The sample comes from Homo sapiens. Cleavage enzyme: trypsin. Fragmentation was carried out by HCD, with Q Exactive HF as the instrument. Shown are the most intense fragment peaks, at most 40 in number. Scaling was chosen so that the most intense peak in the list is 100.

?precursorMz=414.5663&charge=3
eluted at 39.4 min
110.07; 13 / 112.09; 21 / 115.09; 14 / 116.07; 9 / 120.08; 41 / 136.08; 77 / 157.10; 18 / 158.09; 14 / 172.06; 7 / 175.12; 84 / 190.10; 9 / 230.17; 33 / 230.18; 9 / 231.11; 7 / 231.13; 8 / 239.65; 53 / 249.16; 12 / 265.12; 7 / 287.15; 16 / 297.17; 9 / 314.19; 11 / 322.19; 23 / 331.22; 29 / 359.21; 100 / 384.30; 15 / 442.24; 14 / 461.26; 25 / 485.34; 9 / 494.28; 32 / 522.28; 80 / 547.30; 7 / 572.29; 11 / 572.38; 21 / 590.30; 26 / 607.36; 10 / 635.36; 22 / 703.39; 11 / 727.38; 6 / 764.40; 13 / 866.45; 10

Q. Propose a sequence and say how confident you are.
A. [TMT6plex]-EYLEFRR, 98%

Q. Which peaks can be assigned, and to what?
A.
| m/z | ion |
|---|---|
| 112.09 | Imm-R-NH3 |
| 120.08 | Imm-F |
| 136.08 | Imm-Y |
| 158.09 | y1-NH3 |
| 175.12 | y1 |
| 230.17 | cleaved tag |
| 231.13 | y3-NH3++ |
| 239.65 | y3++ |
| 314.19 | y2-NH3 |
| 331.22 | y2 |
| 359.21 | b1 |
| 442.24 | y6++ |
| 461.26 | y3-NH3 |
| 494.28 | a2 |
| 522.28 | b2 |
| 590.30 | y4-NH3 |
| 607.36 | a3 |
| 635.36 | b3 |
| 703.39 | y5-NH3 |
| 764.40 | b4 |
| 866.45 | y6-NH3 |

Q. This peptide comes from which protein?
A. Protein NipSnap homolog 1 (NIPSNAP1, Q9BPW8), residues 147 to 153.